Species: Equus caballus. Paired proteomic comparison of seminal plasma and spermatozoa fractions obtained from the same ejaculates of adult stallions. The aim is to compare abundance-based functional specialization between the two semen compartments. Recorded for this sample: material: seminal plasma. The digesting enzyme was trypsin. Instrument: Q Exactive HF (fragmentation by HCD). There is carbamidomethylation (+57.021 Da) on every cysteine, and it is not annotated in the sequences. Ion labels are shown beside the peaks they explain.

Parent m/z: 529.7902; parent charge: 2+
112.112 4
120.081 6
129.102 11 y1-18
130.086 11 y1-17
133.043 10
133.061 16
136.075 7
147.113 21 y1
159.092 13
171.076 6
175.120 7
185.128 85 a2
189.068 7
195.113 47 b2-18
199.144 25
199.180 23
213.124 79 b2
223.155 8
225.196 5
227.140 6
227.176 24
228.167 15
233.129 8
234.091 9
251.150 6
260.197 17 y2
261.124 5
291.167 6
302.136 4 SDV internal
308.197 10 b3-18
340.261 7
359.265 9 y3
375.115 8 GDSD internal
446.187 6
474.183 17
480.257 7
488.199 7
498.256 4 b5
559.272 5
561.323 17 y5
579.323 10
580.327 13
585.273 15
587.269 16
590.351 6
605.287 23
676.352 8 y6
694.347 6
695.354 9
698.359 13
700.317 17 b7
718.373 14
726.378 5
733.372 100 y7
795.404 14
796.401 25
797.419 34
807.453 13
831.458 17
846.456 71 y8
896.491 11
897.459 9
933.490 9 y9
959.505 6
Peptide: [Delta:H(2)C(2)]-VSIGDSDVIK (0.80); or other (0.20)